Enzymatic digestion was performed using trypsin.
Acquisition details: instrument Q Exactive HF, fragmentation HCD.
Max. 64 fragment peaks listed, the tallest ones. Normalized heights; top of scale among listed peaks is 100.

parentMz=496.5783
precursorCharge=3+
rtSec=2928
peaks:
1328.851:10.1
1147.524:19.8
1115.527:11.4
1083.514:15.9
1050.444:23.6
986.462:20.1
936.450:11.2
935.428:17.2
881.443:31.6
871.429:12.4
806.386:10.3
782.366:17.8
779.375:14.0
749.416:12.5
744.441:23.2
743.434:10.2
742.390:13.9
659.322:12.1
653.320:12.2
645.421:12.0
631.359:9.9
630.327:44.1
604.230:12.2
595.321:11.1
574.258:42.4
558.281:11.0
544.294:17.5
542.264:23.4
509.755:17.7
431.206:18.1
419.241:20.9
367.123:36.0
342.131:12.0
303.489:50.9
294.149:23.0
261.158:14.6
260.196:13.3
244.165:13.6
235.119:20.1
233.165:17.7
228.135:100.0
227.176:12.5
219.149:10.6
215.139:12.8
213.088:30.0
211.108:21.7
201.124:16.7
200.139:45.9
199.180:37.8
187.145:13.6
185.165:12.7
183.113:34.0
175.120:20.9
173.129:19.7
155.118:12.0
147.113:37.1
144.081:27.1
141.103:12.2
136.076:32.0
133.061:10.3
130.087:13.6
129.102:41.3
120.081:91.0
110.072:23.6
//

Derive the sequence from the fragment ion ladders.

For the precursor at m/z 496.5783 in charge state 3+, the neutral mass is 1486.713 Da.

Reading the y ions from the C-terminus, with water plus a proton (19.018) as the start:
y1 147.113: +128.095 = K
y2 294.149: +147.036 = M(+15.99)
y3 431.206: +137.057 = H
y4 544.294: +113.088 = L/I
y5 659.322: +115.028 = D
y6 806.386: +147.064 = F
y7 935.428: +129.042 = E
y8 1050.444: +115.016 = D
MH+ exceeds the last y ion by 437.28, corresponding to an open gap

Together the steps give (437.28 Da)DEFDLHM(ox)K, with each open stretch written as its mass. Each L may be isoleucine.

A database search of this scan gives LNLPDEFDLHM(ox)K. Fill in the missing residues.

LNLP accounts for the 437.28 gap (calc. 437.264).
Whole peptide: calculated 1486.713 Da, measured 1486.713.

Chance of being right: 99%
Assigned peaks: 147.113 (y1), 294.149 (y2), 431.206 (y3), 544.294 (y4), 659.322 (y5), 806.386 (y6), 935.428 (y7), 1050.444 (y8), 1147.524 (y9), 574.258 (y9++), 228.135 (b2), 129.102 (y1-H2O), 130.087 (y1-NH3), 595.321 (y5-CH4SO), 742.390 (y6-CH4SO), 871.429 (y7-CH4SO), 986.462 (y8-CH4SO), 1083.514 (y9-CH4SO), 211.108 (b2-NH3), 200.139 (a2), 342.131 (int. PDE), 110.072 (immonium H), 120.081 (immonium F)